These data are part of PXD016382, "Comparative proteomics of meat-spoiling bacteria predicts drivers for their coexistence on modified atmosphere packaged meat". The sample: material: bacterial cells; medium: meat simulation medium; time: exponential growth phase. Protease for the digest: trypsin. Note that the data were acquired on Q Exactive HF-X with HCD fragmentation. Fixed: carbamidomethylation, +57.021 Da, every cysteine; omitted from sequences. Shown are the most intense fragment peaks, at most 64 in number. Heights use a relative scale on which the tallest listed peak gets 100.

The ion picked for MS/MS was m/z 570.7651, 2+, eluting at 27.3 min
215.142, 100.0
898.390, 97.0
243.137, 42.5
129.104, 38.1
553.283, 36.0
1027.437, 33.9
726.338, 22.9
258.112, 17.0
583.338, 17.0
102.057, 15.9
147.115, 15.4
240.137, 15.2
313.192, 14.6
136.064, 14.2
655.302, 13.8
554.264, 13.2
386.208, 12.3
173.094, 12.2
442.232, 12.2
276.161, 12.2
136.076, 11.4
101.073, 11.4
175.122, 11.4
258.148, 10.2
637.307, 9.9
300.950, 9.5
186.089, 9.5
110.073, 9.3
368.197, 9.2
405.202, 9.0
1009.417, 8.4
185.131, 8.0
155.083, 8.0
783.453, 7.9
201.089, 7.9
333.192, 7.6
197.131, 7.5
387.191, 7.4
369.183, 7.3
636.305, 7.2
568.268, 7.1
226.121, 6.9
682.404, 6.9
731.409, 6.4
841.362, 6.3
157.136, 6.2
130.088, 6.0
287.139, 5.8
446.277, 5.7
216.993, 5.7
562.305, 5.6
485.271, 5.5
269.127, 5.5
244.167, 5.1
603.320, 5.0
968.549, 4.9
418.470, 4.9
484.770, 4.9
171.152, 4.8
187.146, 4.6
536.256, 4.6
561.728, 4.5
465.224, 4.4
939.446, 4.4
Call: LEGDASYEEK
P(correct): 0.99
Chemical formula: C48H73N11O21
Monoisotopic mass: 1139.4982 Da
Mass error: +15.2 ppm
Intensity explained: 53%
Bond coverage: 9 of 9
Measured neutral mass: 1139.516 Da
Residues the ladder does not order: none
Peak identities:
* 102.057 = Imm-E
* 129.104 = y1-H2O
* 130.088 = y1-NH3
* 136.076 = Imm-Y
* 147.115 = y1
* 215.142 = a2
* 243.137 = b2
* 258.148 = y2-H2O
* 276.161 = y2
* 387.191 = y3-H2O
* 405.202 = y3
* 568.268 = y4
* 655.302 = y5
* 726.338 = y6
* 841.362 = y7
* 898.390 = y8
* 1009.417 = y9-H2O
* 1027.437 = y9